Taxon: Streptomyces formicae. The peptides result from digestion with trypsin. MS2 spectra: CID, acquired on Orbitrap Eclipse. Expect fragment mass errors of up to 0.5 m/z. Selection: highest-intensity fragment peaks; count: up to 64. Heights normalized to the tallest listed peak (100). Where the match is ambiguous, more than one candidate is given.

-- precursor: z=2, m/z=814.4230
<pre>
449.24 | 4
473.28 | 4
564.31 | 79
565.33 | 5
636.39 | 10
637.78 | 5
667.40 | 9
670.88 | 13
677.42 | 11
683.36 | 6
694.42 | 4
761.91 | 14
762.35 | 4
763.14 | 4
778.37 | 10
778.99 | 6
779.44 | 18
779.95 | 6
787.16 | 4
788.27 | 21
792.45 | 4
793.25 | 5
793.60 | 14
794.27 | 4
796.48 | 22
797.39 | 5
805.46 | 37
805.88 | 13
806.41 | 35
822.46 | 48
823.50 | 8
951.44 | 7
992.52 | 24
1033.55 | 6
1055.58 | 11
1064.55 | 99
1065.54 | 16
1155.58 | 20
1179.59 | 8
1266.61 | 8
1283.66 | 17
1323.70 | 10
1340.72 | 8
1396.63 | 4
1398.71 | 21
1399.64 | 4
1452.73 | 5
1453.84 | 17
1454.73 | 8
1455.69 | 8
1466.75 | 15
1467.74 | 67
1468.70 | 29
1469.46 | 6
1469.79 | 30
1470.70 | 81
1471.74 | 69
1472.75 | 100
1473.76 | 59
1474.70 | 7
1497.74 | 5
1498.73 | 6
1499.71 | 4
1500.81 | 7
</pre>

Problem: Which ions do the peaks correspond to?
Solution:
- y4, 473.28
- y5, 636.39
- y6, 822.46
- y7, 951.44
- y8, 1064.55
- y9, 1179.59
- y10, 1266.61
- b2, 449.24
- b3, 564.31
- b4, 677.42
- b6, 992.52
- b7, 1155.58
- b8, 1283.66
- b9, 1340.72
- b10, 1453.84
- b9-NH3, 1323.70
- p-H2O++, 805.46
- b3 13C, 565.33
- y6 13C, 823.50
- y8 13C, 1065.54
- b10 13C, 1454.73

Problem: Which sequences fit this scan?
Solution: [TMTpro]-GSDLEWYQGIR (prob. 99%)

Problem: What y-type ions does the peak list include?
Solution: y4, y5, y6, y7, y8, y9 and y10.

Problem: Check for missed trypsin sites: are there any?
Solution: Missed cleavages: none.

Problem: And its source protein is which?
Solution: NAD-specific glutamate dehydrogenase, large form (KY5_3163c, A0A291Q8Z4), residues 1482 to 1492.

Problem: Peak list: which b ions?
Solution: b2, b3, b4, b6, b7, b8, b9 and b10.